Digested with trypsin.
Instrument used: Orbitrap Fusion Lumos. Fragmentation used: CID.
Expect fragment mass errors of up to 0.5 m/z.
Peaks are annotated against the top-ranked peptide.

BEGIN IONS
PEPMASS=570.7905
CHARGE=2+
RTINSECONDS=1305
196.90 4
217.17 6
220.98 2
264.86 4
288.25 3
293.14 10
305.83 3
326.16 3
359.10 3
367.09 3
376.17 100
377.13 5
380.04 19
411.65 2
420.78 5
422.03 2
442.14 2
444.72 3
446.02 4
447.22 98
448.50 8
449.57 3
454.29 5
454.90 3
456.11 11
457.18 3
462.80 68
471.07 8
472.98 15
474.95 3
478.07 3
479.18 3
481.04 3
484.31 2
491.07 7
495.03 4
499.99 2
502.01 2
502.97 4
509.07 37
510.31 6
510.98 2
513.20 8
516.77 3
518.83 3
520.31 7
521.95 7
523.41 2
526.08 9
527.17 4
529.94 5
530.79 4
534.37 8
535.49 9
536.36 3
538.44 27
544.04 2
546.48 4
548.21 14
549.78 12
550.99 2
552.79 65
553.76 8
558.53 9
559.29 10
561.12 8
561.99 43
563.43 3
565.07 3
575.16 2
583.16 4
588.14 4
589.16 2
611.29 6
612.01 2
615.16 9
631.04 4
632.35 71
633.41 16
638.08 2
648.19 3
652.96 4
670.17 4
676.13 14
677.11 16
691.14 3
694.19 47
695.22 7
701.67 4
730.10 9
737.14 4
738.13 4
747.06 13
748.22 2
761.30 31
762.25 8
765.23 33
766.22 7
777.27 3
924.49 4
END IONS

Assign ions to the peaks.
| m/z | ion |
|---|---|
| 376.17 | y1 |
| 377.13 | y1 isotope |
| 380.04 | b3 |
| 447.22 | y2 |
| 462.80 | y6²⁺ |
| 491.07 | b4-H2O |
| 509.07 | b4 |
| 561.99 | prec-H2O²⁺ |
| 632.35 | y4 |
| 633.41 | y4 isotope |
| 676.13 | b6-H2O |
| 677.11 | b6-NH3 |
| 694.19 | b6 |
| 695.22 | b6 isotope |
| 761.30 | y5 |
| 762.25 | y5 isotope |
| 765.23 | b7 |
| 766.22 | b7 isotope |
| 924.49 | y6 |

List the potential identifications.
TDYEGQAK[+229.1629]
Conf.: 0.99